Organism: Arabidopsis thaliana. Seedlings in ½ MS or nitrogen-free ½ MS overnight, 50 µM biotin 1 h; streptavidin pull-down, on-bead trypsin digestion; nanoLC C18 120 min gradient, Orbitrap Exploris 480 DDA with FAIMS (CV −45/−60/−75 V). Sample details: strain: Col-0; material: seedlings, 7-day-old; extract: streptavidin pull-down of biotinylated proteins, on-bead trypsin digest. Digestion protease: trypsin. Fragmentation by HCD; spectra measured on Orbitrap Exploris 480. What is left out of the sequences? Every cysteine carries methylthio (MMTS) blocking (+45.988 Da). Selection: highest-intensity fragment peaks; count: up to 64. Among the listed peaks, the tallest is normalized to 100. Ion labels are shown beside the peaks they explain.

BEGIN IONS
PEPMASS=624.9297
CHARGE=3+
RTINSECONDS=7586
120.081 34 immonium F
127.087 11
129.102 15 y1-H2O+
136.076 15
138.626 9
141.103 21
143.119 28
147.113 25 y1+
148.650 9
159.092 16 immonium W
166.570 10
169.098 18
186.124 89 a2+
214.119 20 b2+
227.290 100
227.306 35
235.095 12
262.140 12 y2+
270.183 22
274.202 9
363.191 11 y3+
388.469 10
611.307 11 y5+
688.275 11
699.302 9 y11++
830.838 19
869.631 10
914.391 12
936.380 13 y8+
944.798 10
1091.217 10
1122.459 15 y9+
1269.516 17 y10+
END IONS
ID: NVLCQFWGMDFTTDK with a sodium ion in place of a proton (+21.982 Da) (unlocalised) [probable]
Protein match: Small ribosomal subunit protein eS1z (RPS3AA, Q9CAV0); Location: 95-109; Protein's organism: Arabidopsis thaliana